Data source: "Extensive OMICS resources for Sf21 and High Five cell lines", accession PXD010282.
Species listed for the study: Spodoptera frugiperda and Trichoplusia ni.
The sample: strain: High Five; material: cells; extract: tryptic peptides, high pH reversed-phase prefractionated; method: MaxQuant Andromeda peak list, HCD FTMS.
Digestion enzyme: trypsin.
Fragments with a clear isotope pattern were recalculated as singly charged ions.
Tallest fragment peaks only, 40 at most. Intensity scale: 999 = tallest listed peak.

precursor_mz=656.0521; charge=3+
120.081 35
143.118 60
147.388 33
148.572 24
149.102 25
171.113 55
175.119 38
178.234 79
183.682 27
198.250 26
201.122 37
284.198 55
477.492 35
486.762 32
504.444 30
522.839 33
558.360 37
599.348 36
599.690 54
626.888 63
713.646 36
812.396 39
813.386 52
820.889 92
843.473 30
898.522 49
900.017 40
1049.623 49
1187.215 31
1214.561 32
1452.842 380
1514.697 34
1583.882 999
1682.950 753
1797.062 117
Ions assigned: 175.119 y1 +R; 522.839 y9++; 558.360 y10++ +A; 626.888 y11++ +H; 1452.842 y13 +AE; 1583.882 y14 +M; 1682.950 y15 +V; 898.522 y16++ +L; 599.348 y16+++; 171.113 b2 +GL; 284.198 b3 +L; 143.118 a2
Call: GLLVMAEHAPRPLLPPVR - strong, 90%
PTMs: none
Theoretical neutral mass: 1965.1346 Da
Mass error: -0.1 ppm
Explained intensity: 72%
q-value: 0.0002
Protein match: protein-serine/threonine phosphatase (LOC113501043, A0A7E5WCD4)
Protein positions: 94-111
Species: Trichoplusia ni
Observed mass: 1965.134 Da
Residues whose order the peaks leave open: G1-L2, A6-E7, P10-V17